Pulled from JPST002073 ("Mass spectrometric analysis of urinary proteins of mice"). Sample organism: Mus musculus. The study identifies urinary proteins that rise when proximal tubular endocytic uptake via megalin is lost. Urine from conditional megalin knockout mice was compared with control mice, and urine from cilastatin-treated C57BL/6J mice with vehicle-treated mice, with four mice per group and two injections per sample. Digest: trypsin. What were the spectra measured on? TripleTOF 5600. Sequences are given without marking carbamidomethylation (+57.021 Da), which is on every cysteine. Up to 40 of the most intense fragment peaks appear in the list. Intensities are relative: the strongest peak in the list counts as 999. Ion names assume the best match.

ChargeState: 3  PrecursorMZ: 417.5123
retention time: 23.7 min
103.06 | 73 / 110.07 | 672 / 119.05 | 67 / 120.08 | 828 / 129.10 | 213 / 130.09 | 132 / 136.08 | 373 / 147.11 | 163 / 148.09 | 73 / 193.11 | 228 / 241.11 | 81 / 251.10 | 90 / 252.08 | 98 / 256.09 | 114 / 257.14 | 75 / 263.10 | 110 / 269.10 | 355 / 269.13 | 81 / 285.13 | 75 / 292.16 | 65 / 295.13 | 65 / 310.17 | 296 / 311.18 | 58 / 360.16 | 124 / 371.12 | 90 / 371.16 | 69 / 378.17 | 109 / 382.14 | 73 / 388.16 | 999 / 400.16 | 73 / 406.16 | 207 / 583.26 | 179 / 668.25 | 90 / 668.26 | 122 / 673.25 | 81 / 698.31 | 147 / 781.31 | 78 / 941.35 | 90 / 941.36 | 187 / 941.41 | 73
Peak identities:
y1 +K: 147.11
y2 +Y: 310.17
y5 +GTD: 583.26
y6 +D: 698.31
b2 +HM: 269.10
b3 +H: 406.16
b5 +FD: 668.26
b8 +GTD: 941.36
y1-NH3: 130.09
b2-H2O: 251.10
b3-H2O: 388.16
a2: 241.11
a3: 378.17
int. FD: 263.10
int. HFD: 400.16
imm. H: 110.07
imm. F: 120.08
imm. Y: 136.08
Peptide: HMHFDGTDYK
Probability: 99%
Molecular formula: C55H75N15O17S
Calculated mass: 1249.5186 Da
Precursor error: -2.8 ppm
Matched intensity: 71%
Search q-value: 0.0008
Source protein: Pro-epidermal growth factor (Egf, P01132)
Species: Mus musculus
Measured neutral mass: 1249.515 Da
Order taken from the database: H1-M2, G6-D8